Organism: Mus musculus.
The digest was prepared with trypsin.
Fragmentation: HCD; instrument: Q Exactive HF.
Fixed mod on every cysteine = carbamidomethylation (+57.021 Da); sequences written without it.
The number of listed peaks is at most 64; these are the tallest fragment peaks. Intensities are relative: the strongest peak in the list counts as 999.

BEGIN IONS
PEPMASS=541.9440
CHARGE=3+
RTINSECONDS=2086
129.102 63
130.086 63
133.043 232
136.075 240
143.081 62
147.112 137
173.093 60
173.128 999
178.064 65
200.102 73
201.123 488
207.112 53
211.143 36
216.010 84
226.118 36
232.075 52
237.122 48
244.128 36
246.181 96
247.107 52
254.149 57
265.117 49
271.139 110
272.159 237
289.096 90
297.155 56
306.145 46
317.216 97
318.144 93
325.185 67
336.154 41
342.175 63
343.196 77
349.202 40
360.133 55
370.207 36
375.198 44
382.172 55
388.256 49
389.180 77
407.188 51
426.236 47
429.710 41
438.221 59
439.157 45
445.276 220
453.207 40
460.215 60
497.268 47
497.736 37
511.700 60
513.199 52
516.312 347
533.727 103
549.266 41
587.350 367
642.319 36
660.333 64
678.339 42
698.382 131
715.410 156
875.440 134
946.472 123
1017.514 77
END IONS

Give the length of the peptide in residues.
It has 17 residues.

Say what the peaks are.
y1 +K = 147.112, y2 +V = 246.181, y3 +A = 317.216, y4 +A = 388.256, y5 +G = 445.276, y6 +A = 516.312, y7 +A = 587.350, y8 +Q = 715.410, y9 +C = 875.440, y9^2 = 438.221, y10 +A = 946.472, y11 +A = 1017.514, b2 +SL = 201.123, b3 +A = 272.159, b4 +A = 343.196, b7 +YTA = 678.339, y1-18 = 129.102, y1-17 = 130.086, y8-17 = 698.382, y9-17^2 = 429.710, b3-18 = 254.149, b4-18 = 325.185, b7-18 = 660.333, a2 = 173.128, internal AA = 143.081, internal TA = 173.093, internal QA = 200.102, internal TAA-18 = 226.118, internal AC = 232.075, internal YT-28 = 237.122, internal TAA = 244.128, internal YT-18 = 247.107, internal YT = 265.117, internal QAA = 271.139, internal CQ = 289.096, internal AAY = 306.145, internal AYT-18 = 318.144, internal AYT = 336.154, internal ACQ = 360.133, internal AAYT = 407.188, imm. C(cam) = 133.043, imm. Y = 136.075

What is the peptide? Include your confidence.
SLAAYTAACQAAGAAVK
Confidence: 0.99

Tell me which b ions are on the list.
b2, b3, b4 and b7.

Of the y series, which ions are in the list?
y1, y2, y3, y4, y5, y6, y7, y8, y9, y10 and y11.

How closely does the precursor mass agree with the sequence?
The m/z calculates to 541.9435, so the error is +0.9 ppm.

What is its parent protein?
Mucin-2 (Fcgbp, E9Q9C6), residues 2271 to 2287 (shared; other genes: 1).